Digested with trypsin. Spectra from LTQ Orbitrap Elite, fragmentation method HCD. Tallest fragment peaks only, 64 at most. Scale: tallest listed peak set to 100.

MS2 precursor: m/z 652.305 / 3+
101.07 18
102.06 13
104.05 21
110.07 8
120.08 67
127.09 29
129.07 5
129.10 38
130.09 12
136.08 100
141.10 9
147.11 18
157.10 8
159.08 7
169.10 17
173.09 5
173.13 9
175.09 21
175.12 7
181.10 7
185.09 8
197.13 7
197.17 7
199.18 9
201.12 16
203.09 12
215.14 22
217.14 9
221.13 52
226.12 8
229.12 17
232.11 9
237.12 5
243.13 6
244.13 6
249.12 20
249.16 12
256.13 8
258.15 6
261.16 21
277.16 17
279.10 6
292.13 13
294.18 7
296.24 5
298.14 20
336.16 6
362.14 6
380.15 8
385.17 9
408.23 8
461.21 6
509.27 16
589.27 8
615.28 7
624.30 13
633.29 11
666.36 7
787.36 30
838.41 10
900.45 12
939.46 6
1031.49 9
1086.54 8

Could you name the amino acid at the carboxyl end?
That is lysine (K).

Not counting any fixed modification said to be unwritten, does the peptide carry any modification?
No.

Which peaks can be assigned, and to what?
147.11 -> y1 +K | 261.16 -> y2 +N | 408.23 -> y3 +F | 509.27 -> y4 +T | 624.30 -> y5 +D | 787.36 -> y6 +Y | 900.45 -> y7 +I | 1031.49 -> y8 +M | 249.12 -> b2 +TF | 336.16 -> b3 +S | 633.29 -> b6 +PAE | 129.10 -> y1-18 | 130.09 -> y1-17 | 244.13 -> y2-17 | 615.28 -> b6-18 | 221.13 -> a2 | 141.10 -> internal-PA-28 | 157.10 -> internal-SP-28 | 169.10 -> internal-PA | 185.09 -> internal-SP | 249.16 -> internal-IY-28 | 256.13 -> internal-SPA | 277.16 -> internal-IY | 279.10 -> internal-YD | 292.13 -> internal-YQ | 298.14 -> internal-PAE | 362.14 -> internal-YDT-18 | 380.15 -> internal-YDT | 385.17 -> internal-SPAE | 461.21 -> internal-PAEY | 589.27 -> internal-PAEYQ | 101.07 -> immonium Q | 102.06 -> immonium E | 104.05 -> immonium M | 120.08 -> immonium F | 136.08 -> immonium Y

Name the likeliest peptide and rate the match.
1. TFSPAEYQMIYDTFNK (99%)

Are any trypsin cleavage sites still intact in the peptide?
Missed sites: 0.